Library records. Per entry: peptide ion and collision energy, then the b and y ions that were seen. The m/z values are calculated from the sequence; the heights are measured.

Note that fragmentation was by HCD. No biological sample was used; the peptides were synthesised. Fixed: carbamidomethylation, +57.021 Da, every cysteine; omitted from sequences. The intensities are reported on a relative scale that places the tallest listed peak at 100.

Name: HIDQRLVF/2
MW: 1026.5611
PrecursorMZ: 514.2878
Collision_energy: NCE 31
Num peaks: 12
166.086 14 y1
251.150 48 b2
325.672 21 b5^2+
366.177 6 b3
382.214 22 b6^2+
431.748 19 b7^2+
534.340 4 y4
650.337 5 b5
662.398 48 y5
763.421 6 b6
777.425 100 y6
862.489 4 b7

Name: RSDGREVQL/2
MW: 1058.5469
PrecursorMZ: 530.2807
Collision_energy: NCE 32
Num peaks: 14
132.102 12 y1
244.140 9 b2
260.160 14 y2
286.649 15 b5^2+
351.170 44 b6^2+
359.167 93 b3
400.704 21 b7^2+
416.189 5 b4
464.733 59 b8^2+
572.290 3 b5
701.394 100 y6
800.401 5 b7
816.421 19 y7
903.453 42 y8

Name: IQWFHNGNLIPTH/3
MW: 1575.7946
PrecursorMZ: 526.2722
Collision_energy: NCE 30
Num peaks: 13
156.077 54 y1
242.150 28 b2
257.124 10 y2
354.177 100 y3
467.261 12 y4
499.236 6 b8^2+
501.759 18 y9^2+
575.298 9 b4
580.345 4 y5
668.333 18 y11^2+
865.453 6 y8
997.464 4 b8
1110.548 11 b9

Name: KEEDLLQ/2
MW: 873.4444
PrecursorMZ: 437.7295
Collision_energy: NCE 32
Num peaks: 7
147.076 100 y1
258.145 7 b2
260.160 7 y2
387.187 12 b3
502.214 22 b4
615.298 44 b5
728.383 16 b6

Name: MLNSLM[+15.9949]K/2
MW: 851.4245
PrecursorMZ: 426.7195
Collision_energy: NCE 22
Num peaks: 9
147.113 3 y1
245.132 31 b2
294.148 4 y2
359.175 3 b3
361.199 4 y6^2+
407.232 3 y3
494.264 11 y4
608.307 100 y5
721.391 42 y6

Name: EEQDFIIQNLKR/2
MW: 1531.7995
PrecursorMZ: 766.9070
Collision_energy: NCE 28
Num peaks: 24
175.119 25 y1
259.092 11 b2
303.214 13 y2
386.245 2 y6^2+
387.151 8 b3
416.298 7 y3
442.787 2 y7^2+
502.178 15 b4
516.322 16 y8^2+
530.341 24 y4
573.835 7 y9^2+
637.864 42 y10^2+
649.246 20 b5
658.399 58 y5
702.386 12 y11^2+
762.330 15 b6
771.484 100 y6
875.415 4 b7
884.568 51 y7
1003.473 1 b8
1031.636 27 y8
1146.663 27 y9
1230.600 2 b10
1274.722 8 y10

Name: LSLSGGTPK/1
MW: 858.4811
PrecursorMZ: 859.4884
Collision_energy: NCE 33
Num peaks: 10
147.113 12 y1
201.123 16 b2
244.166 100 y2
345.213 22 y3
459.256 23 y5
515.282 6 b6
546.288 28 y6
616.330 13 b7
659.372 9 y7
746.404 15 y8

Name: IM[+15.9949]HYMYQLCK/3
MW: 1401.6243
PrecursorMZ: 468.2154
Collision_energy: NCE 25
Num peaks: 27
147.113 16 y1
199.596 2 b3^2+
210.617 3 y3^2+
261.127 1 b2
274.647 3 y4^2+
281.128 10 b4^2+
307.143 41 y2
346.648 15 b5^2+
356.178 17 y5^2+
398.186 27 b3
420.228 85 y3
421.699 3 y6^2+
428.180 7 b6^2+
492.209 16 b7^2+
503.230 2 y7^2+
548.286 65 y4
548.751 2 b8^2+
561.249 55 b4
571.760 13 y8^2+
645.277 100 y9^2+
692.289 66 b5
711.349 90 y5
842.390 13 y6
855.353 22 b6
983.411 7 b7
1005.453 11 y7
1096.495 2 b8

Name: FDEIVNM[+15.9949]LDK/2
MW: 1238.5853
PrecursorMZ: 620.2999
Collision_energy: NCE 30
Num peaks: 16
147.113 8 y1
262.140 14 y2
263.103 98 b2
368.189 3 y6^2+
375.224 8 y3
392.145 84 b3
424.731 1 y7^2+
505.229 13 b4
522.259 11 y4
604.298 2 b5
636.302 60 y5
718.341 3 b6
735.371 100 y6
848.455 43 y7
977.497 43 y8
1092.524 31 y9